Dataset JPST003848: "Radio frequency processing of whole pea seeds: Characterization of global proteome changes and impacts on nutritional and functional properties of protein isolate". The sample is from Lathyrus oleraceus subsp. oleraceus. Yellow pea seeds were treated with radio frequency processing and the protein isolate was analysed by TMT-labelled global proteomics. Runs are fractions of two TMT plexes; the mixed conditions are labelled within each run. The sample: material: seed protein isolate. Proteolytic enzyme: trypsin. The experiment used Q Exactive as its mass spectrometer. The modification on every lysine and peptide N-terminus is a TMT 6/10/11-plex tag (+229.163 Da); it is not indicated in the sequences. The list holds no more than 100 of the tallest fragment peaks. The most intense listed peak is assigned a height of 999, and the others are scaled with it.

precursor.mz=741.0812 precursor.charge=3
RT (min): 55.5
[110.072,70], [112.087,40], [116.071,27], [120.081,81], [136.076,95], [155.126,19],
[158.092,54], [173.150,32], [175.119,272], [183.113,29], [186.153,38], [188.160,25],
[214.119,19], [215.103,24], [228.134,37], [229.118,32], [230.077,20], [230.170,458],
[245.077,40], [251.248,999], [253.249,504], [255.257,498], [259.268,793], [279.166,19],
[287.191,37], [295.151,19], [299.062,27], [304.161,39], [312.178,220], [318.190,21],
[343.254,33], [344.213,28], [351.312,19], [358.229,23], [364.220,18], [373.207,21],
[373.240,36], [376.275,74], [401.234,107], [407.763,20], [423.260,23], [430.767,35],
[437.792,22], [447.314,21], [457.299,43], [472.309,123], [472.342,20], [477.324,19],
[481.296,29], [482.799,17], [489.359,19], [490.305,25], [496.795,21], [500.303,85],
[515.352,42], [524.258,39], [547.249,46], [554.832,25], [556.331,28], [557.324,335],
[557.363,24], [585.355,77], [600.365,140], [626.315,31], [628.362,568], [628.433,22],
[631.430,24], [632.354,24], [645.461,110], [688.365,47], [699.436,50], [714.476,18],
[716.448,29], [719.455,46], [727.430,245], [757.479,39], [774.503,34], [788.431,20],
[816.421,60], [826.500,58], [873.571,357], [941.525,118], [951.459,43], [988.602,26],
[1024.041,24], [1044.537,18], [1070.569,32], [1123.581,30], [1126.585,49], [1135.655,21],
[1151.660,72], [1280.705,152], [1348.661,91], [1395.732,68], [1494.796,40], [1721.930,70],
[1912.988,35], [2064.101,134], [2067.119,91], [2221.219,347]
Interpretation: GGGVGAVVDEYDVELKR
Est. probability: 0.99
Theoretical neutral mass: 2220.2156 Da | Backbone bonds with an ion: 15 of 16 | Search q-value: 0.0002
Peak identities:
m/z 112.087: imm(R-NH3)
m/z 136.076: imm(Y)
m/z 158.092: y(1)-NH3
m/z 175.119: y(1)
m/z 214.119: internal-GGV
m/z 228.134: internal-VGA
m/z 230.170: whole tag
m/z 287.191: b(1)
m/z 344.213: b(2)
m/z 373.240: a(3)
m/z 401.234: b(3)
m/z 472.309: a(4)
m/z 500.303: b(4)
m/z 515.352: y(2)-NH3
m/z 557.324: b(5)
m/z 600.365: a(6)
m/z 628.362: b(6)
m/z 628.433: y(3)-NH3
m/z 645.461: y(3)
m/z 699.436: a(7)
m/z 727.430: b(7)
m/z 757.479: y(4)-NH3
m/z 774.503: y(4)
m/z 788.431: y(11)-H2O 2+
m/z 826.500: b(8)
m/z 873.571: y(5)
m/z 941.525: b(9)
m/z 988.602: y(6)
m/z 1070.569: b(10)
m/z 1151.660: y(7)
m/z 1280.705: y(8)
m/z 1348.661: b(12)
m/z 1395.732: y(9)
m/z 1494.796: y(10)
m/z 1721.930: y(13)
m/z 2221.219: precursor